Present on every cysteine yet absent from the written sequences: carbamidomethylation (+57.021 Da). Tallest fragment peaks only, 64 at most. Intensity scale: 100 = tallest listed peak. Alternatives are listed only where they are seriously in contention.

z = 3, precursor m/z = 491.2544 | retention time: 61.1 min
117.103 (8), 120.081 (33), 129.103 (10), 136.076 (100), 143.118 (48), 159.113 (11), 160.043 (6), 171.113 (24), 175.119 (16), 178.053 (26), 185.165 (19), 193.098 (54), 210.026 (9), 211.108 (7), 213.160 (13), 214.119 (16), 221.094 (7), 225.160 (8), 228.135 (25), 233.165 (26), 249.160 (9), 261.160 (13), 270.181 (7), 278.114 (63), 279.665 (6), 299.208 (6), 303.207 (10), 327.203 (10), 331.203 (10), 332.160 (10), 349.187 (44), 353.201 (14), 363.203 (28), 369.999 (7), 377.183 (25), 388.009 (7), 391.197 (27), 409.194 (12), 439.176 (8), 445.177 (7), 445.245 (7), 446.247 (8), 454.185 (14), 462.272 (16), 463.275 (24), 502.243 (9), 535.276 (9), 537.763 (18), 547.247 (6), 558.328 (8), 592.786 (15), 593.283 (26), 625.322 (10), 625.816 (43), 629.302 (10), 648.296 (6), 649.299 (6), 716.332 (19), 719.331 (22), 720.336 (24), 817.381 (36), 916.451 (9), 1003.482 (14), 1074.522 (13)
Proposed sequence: GIVQASVTSSTHER
Estimated probability: 0.99
Formula: C60H102N20O23
Monoisotopic mass: 1470.7427 Da
Backbone bonds with an ion: 9 of 13
Taxon: Saccharomyces cerevisiae
Neutral mass: 1470.741 Da
Order not fixed by the main ion series: G1-I2, S10-E13
What each peak is:
y(1)	175.119
y(5)	629.302
y(6)	716.332
y(7)	817.381
y(7)(2+)	409.194
y(8)	916.451
y(9)	1003.482
y(9)(2+)	502.243
y(10)	1074.522
y(10)(2+)	537.763
b(2)	171.113
b(3)	270.181
y(11)-18(2+)	592.786
y(11)-17(2+)	593.283
a(2)	143.118

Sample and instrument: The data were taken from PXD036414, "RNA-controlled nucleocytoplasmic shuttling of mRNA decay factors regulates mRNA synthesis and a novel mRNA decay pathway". Origin (species): Saccharomyces cerevisiae. Sample details: treatment: anti-FLAG pull-down (bait Xrn1-FLAG); extract: SDS-PAGE in-gel tryptic digest. The proteins were cleaved with trypsin. Fragment spectra were generated by HCD and measured on Q Exactive.